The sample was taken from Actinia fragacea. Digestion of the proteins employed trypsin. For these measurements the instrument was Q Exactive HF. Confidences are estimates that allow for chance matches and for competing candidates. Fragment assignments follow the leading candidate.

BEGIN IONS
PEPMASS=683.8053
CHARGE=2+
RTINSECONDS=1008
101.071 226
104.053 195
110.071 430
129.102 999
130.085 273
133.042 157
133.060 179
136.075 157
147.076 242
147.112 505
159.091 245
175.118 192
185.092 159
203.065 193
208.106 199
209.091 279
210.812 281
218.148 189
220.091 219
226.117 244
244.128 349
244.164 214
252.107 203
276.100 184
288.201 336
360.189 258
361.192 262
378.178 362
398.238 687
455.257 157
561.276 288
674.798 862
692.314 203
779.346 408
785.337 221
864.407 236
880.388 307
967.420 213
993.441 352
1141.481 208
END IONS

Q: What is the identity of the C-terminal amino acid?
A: Lysine, K.

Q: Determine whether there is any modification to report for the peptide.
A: Yes, record carbamidomethylation on C11.

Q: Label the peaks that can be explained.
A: 147.112 is y1 +K, 218.148 is y2 +A, 378.178 is y3 +C[Carbamidomethyl], 692.314 is y6 +GAW, 779.346 is y7 +S, 880.388 is y8 +T, 967.420 is y9 +S, 1141.481 is y11 +SS, 226.117 is b2 +QP, 129.102 is y1-H2O, 130.085 is y1-NH3, 208.106 is b2-H2O, 209.091 is b2-NH3, 785.337 is b9-H2O, 101.071 is a1, 674.798 is parent-H2O 2+, 185.092 is internal PS, 133.042 is imm. C(cam), 159.091 is imm. W

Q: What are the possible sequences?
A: QPSSSTSGAWC[Carbamidomethyl]AK - confident, 99%

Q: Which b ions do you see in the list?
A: b2.

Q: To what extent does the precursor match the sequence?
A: The calculated value is m/z 683.8064, and the resulting error is -1.7 ppm.

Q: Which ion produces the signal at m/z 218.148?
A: That's y2 at m/z 218.148, in other words the last 2 residues (AK), charge 1+.